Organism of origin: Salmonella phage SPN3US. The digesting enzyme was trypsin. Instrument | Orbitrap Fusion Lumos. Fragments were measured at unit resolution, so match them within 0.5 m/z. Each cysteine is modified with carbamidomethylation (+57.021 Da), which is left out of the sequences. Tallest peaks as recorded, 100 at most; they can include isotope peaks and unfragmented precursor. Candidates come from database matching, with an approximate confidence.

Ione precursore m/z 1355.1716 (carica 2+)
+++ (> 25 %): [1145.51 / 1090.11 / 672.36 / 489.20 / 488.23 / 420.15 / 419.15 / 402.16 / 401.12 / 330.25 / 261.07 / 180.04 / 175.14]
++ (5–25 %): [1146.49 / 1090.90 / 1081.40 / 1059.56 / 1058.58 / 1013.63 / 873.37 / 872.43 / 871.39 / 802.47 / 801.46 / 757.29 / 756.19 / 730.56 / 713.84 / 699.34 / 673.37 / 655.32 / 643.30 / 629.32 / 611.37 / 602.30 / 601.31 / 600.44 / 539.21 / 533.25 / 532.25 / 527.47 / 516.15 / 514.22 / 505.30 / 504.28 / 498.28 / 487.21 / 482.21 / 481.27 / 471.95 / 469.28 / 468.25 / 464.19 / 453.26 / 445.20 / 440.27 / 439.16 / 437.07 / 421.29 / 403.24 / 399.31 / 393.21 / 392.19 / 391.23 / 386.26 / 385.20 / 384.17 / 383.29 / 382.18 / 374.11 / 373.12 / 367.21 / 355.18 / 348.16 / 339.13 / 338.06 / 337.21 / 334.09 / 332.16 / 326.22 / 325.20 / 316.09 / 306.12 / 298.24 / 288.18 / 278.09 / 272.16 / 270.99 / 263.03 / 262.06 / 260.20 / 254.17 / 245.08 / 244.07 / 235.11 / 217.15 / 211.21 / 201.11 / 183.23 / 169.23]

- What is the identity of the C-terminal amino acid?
  Arginine (R)

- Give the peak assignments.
  419.15 [b(4)]; 401.12 [y(3) or b(4)-H2O]; 261.07 [b(2)]; 488.23 [y(4)]; 420.15 [b(4) M+1]; 175.14 [y(1)]; 672.36 [y(6)]; 1145.51 [y(10)]; 872.43 [y(8)]; 504.28 [a(5)]; 348.16 [b(3)]; 391.23 [a(4)]; 601.31 [y(5)]; 801.46 [y(7)]; 532.25 [b(5)]; 673.37 [y(6) M+1]; 1146.49 [y(10) M+1]; 288.18 [y(2)]; 1058.58 [y(9)]; 514.22 [b(5)-H2O]; 802.47 [y(7) M+1]; 602.30 [y(5) M+1]; 629.32 [b(6)]; 1059.56 [y(9) M+1]; 611.37 [b(6)-H2O]; 655.32 [y(6)-NH3]

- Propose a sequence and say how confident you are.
    LM[Oxidation]SAIPLNGVCDNYSWAEAISLLR | near certain

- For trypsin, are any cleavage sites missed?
  No missed sites.